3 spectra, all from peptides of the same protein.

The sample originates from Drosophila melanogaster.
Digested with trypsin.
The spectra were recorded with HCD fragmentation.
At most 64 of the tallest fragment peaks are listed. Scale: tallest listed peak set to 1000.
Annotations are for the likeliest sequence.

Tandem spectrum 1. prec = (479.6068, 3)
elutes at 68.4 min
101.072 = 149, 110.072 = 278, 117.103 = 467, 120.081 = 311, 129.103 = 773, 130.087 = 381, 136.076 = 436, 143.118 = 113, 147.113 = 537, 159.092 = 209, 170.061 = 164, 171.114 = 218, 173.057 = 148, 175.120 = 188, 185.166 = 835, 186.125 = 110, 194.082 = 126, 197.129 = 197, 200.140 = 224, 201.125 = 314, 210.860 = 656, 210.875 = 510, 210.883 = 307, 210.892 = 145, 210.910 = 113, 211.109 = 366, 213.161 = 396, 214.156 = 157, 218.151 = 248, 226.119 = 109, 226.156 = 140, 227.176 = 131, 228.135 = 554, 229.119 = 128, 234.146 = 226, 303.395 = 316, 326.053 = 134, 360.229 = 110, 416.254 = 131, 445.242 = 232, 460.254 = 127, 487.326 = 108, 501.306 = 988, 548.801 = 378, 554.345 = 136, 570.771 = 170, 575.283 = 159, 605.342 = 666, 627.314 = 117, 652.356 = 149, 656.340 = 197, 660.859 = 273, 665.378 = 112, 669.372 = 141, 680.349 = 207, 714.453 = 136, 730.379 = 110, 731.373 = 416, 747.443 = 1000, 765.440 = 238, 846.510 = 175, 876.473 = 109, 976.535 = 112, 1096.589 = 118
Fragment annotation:
y1 147.113
y2 234.146
y4 445.242
y6 656.340
y10 1096.589
y10^2+ 548.801
y11^2+ 605.342
y12^2+ 669.372
b2 228.135
y1-H2O 129.103
y1-NH3 130.087
y12-NH3^2+ 660.859
b2-NH3 211.109
a2 200.140
immonium Q 101.072
Candidates, best first: {"VQIGNLRPNPNSK": "confident"}

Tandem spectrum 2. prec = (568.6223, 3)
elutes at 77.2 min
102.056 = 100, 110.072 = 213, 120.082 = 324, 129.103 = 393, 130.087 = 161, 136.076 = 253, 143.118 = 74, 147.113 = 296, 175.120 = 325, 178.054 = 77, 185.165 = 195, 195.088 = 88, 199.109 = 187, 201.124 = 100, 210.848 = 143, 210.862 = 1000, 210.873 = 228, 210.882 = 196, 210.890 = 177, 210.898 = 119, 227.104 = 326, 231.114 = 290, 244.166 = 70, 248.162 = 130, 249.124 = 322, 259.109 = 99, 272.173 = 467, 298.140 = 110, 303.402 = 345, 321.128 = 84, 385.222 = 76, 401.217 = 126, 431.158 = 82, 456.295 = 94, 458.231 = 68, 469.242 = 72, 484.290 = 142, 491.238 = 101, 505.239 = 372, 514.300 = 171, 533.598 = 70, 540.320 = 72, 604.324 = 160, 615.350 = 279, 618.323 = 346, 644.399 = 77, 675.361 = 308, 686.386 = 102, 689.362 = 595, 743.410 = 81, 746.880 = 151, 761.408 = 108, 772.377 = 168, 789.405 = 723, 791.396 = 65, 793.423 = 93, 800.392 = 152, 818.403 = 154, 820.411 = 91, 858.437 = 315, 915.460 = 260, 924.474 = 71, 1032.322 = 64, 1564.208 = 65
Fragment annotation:
y1 175.120
y4 505.239
y5 618.323
y6 689.362
y7 818.403
y8 915.460
y8^2+ 458.231
b4 491.238
b5 604.324
b6 675.361
b7 789.405
y7-H2O 800.392
b7-NH3 772.377
a7 761.408
internal-PEA 298.140
immonium E 102.056
immonium Y 136.076
Candidates, best first: {"NRGYLANPEAISQDR": "confident"}

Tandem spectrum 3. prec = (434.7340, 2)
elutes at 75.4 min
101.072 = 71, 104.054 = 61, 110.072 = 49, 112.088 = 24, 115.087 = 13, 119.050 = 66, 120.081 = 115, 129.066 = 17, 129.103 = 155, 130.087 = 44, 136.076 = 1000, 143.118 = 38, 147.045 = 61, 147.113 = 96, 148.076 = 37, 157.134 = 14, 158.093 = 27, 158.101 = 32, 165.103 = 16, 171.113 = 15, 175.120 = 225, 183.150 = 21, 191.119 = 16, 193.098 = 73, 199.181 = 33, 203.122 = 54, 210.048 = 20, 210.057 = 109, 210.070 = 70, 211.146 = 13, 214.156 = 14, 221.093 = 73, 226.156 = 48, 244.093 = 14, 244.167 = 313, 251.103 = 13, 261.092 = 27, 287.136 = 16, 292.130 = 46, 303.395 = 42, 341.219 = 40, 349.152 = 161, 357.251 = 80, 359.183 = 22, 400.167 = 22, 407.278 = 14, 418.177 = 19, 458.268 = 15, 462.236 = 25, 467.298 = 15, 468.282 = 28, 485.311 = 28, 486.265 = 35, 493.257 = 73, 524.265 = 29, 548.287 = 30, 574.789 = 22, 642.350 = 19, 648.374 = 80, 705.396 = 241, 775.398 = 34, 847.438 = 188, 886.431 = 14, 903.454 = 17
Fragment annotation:
y1 147.113
y2 244.167
y3 357.251
y4 485.311
y5 648.374
y6 705.396
b2 221.093
y1-H2O 129.103
y1-NH3 130.087
y2-H2O 226.156
y4-H2O 467.298
y4-NH3 468.282
a2 193.098
internal-LP-CO 183.150
internal-LP 211.146
internal-YQ 292.130
internal-GYQ 349.152
internal-GYQL 462.236
immonium Q 101.072
immonium Y 136.076
Candidates, best first: {"YGYQLPK": "confident"}

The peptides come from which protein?
Large ribosomal subunit protein uL15m (mRpL15, Q8T9L3).

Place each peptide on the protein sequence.
VQIGNLRPNPNSK (21-33), NRGYLANPEAISQDR (218-232), YGYQLPK (239-245).

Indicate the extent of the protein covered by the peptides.
35 of 286 amino acid residues (12%).